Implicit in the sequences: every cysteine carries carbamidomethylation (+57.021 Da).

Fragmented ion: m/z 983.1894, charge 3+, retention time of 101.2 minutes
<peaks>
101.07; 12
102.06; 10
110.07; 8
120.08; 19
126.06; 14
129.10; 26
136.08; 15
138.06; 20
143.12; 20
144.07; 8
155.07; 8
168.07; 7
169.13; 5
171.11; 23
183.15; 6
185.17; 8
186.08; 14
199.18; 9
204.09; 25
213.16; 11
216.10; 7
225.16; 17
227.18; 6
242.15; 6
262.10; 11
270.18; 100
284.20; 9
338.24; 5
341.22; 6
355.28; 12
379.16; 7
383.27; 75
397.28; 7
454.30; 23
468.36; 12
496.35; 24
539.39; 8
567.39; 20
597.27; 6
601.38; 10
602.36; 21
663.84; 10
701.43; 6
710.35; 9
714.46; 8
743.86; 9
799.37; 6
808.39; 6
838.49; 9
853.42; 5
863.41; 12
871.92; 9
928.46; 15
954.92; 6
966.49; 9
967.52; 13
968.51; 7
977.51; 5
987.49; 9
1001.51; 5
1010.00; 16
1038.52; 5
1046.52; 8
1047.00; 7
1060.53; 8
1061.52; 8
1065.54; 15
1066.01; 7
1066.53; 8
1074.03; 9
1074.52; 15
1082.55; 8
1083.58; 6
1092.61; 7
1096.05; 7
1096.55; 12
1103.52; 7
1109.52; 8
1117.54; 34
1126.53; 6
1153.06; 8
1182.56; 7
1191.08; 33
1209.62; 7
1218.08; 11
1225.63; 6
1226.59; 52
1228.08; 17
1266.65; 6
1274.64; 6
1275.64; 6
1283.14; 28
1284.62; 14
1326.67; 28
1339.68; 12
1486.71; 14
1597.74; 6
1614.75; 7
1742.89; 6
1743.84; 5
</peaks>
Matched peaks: [(262.10, "y2 +NE"), (602.36, "y5 +KLV"), (701.43, "y6 +V"), (838.49, "y7 +H"), (967.52, "y8 +E"), (1082.55, "y9 +D"), (1326.67, "y11 +PF"), (663.84, "y11²⁺"), (1486.71, "y12 +C"), (743.86, "y12²⁺"), (1614.75, "y13 +Q"), (871.92, "y14²⁺ +Q"), (928.46, "y15²⁺ +L"), (1010.00, "y16²⁺ +Y"), (1074.03, "y17²⁺ +Q"), (1117.54, "y18²⁺ +S"), (1191.08, "y19²⁺ +F"), (1226.59, "y20²⁺ +A"), (1283.14, "y21²⁺ +I"), (1339.68, "y22²⁺ +L"), (171.11, "b2 +GL"), (270.18, "b3 +V"), (383.27, "b4 +L"), (496.35, "b5 +I"), (567.39, "b6 +A"), (714.46, "b7 +F"), (1092.61, "b10 +SQY"), (1065.54, "y9-NH3"), (1597.74, "y13-NH3"), (799.37, "y13-NH3²⁺"), (863.41, "y14-NH3²⁺"), (1182.56, "y19-NH3²⁺"), (1218.08, "y20-NH3²⁺"), (1274.64, "y21-NH3²⁺"), (143.12, "a2"), (539.39, "a6"), (977.51, "prec-NH3³⁺"), (185.17, "internal LV-CO"), (199.18, "internal LI-CO"), (213.16, "internal LV"), (216.10, "internal SQ"), (227.18, "internal LI"), (242.15, "internal LQ"), (379.16, "internal SQY"), (397.28, "internal VLIA"), (101.07, "immonium Q"), (102.06, "immonium E"), (110.07, "immonium H"), (120.08, "immonium F"), (136.08, "immonium Y"), (1074.52, "y17²⁺ iso1")]
Rank 1: GLVLIAFSQYLQQCPFDEHVKLVNE - 0.90
PTMs: only the fixed ones; Mass error: +17.4 ppm; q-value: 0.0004; Cleavage: one end was not made by the enzyme

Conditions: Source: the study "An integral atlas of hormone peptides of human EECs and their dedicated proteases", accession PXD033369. Taxonomy: Homo sapiens. Sample conditions: genotype: wild type. The proteins were cleaved with trypsin. Instrument used: Orbitrap Exploris 480.